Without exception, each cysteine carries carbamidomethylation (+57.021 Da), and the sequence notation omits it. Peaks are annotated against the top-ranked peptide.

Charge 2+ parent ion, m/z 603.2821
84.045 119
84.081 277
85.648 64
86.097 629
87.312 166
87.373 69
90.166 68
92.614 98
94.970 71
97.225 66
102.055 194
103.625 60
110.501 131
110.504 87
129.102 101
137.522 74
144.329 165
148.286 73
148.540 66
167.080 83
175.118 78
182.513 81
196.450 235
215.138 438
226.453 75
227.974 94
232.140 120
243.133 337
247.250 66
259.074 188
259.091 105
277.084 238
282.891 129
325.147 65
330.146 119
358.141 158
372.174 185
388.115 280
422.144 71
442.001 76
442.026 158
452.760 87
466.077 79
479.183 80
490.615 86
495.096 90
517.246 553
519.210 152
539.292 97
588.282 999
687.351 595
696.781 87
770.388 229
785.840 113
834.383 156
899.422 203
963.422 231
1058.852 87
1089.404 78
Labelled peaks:
175.118 → y1
232.140 → y2
517.246 → y5
588.282 → y6
687.351 → y7
834.383 → y8
963.422 → y9
243.133 → b2
372.174 → b3
519.210 → b4
770.388 → y8-CH4SO
215.138 → a2
259.074 → int. EM[+15.9949]-H2O
259.091 → int. EE
277.084 → int. EM[+15.9949]
84.045 → immonium E-H2O
86.097 → immonium L/I
102.055 → immonium E
Suggested sequence: IEEM[+15.9949]VAGNNGR
Probability: 0.99
Formula: C47H80N16O19S | Error: -0.8 ppm | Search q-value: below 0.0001 | Measured neutral mass: 1204.550 Da | Order taken from the database: I1-E2, G7-N9

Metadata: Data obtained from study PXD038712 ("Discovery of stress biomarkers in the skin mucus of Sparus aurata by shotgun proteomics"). The sample comes from Sparus aurata. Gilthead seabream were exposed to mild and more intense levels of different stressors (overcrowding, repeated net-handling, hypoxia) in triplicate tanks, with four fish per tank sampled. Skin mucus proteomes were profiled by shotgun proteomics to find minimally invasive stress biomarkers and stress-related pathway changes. Digestion enzyme: trypsin. Acquisition was done on Q Exactive.